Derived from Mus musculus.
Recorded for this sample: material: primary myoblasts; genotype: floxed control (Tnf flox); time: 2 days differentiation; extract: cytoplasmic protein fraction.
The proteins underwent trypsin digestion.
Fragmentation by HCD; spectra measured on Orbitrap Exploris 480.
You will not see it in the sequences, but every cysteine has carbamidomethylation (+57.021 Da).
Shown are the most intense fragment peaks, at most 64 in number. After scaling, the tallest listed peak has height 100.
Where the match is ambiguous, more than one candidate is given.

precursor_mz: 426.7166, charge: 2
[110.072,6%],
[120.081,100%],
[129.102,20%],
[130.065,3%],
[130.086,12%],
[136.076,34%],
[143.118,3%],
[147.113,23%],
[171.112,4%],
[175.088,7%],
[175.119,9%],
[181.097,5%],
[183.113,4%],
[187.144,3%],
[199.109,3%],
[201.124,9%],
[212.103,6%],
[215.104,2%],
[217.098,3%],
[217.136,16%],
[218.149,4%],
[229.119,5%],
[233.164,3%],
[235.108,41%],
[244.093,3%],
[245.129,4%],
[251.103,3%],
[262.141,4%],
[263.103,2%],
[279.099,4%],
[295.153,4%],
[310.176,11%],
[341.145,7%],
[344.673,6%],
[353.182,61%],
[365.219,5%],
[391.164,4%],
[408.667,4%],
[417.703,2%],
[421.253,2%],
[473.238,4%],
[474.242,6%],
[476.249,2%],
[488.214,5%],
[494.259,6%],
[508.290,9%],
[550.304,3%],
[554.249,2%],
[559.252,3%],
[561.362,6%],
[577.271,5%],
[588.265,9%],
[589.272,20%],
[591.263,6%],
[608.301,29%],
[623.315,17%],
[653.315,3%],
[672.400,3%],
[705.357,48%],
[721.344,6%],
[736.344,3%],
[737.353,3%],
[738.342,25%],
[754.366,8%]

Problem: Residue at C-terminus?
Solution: Lysine, symbol K.

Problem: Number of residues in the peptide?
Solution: Residues: 7.

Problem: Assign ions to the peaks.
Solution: F immonium = 120.081; y1-H2O = 129.102; y1-NH3 = 130.086; y1 = 147.113; y2-NH3 = 201.124; int(PN) = 212.103; a2 = 217.136; y2 = 218.149; int(NE) = 244.093; b2 = 245.129; int(PNE) = 341.145; y6-NH3 2+ = 344.673; y6 2+ = 353.182; y3 = 365.219; int(NEF) = 391.164; y4-H2O = 476.249; b4 = 488.214; y4 = 494.259; int(PNEFA) = 559.252; y5 = 608.301; y6 = 705.357

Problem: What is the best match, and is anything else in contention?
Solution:
- FPNEFAK [0.99]

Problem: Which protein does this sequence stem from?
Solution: Density-regulated protein (Denr, Q9CQJ6), residues 61 to 67.

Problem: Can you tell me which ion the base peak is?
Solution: You are looking at F immonium at m/z 120.081, which corresponds to the immonium ion of phenylalanine.